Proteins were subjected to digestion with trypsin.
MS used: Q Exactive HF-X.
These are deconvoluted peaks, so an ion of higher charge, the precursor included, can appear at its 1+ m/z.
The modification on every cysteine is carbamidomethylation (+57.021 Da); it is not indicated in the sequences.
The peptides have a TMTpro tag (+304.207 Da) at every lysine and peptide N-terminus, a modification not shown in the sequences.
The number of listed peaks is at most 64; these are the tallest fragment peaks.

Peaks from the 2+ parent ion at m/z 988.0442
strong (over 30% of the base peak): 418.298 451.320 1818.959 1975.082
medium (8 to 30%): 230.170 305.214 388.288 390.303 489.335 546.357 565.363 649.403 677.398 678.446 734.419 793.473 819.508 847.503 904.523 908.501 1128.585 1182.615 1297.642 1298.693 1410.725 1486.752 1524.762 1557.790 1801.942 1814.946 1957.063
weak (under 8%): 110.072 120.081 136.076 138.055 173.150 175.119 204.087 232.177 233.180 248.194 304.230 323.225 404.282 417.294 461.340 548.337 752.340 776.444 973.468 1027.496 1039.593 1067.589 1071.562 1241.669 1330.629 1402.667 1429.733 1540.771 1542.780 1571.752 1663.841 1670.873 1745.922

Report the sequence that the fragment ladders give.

Converting the precursor at m/z 988.0442 (2+) to neutral mass gives 1974.074 Da.

y-ion ladder, read starting at the C-terminus, from H2O plus a proton (19.018):
y1 451.320: +432.302 = K(+304.21)
y2 565.363: +114.043 = N
y3 678.446: +113.083 = L/I
y4 793.473: +115.027 = D
y5 908.501: +115.028 = D
y6 1071.562: +163.061 = Y
y7 1128.585: +57.023 = G
y8 1241.669: +113.084 = L/I
y9 1298.693: +57.024 = G
y10 1429.733: +131.040 = M
y11 1486.752: +57.019 = G
y12 1557.790: +71.038 = A
What is left from the last y ion to MH+: 417.29 = L/I with the terminal +304.21

b series, N-terminal end first, starting from the mass of a proton (1.007):
b1 418.298: +417.291 = L/I with the terminal +304.21
b2 489.335: +71.037 = A
b3 546.357: +57.022 = G
b4 677.398: +131.041 = M
b5 734.419: +57.021 = G
b6 847.503: +113.084 = L/I
b7 904.523: +57.020 = G
b8 1067.589: +163.066 = Y
b9 1182.615: +115.026 = D
b10 1297.642: +115.027 = D
b11 1410.725: +113.083 = L/I
b12 1524.762: +114.037 = N
From: last b ion; to: whole peptide (MH+ - H2O); difference: 432.31 = K(+304.21)

Peptide matched to the spectrum: LAGMGLGYDDINK, computed mass 1974.074 Da. Caveat: nothing in these steps tells L from I.

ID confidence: very strong
Annotation: 451.320 (y1), 565.363 (y2), 678.446 (y3), 793.473 (y4), 908.501 (y5), 1071.562 (y6), 1128.585 (y7), 1241.669 (y8), 1298.693 (y9), 1429.733 (y10), 1486.752 (y11), 1557.790 (y12), 418.298 (b1), 489.335 (b2), 546.357 (b3), 677.398 (b4), 734.419 (b5), 847.503 (b6), 904.523 (b7), 1067.589 (b8), 1182.615 (b9), 1297.642 (b10), 1410.725 (b11), 1524.762 (b12), 548.337 (y2-NH3), 776.444 (y4-NH3), 1540.771 (y12-NH3), 390.303 (a1), 461.340 (a2), 649.403 (a4), 819.508 (a6), 1039.593 (a8), 1975.082 (parent), 136.076 (imm. Y), 305.214 (cleaved tag)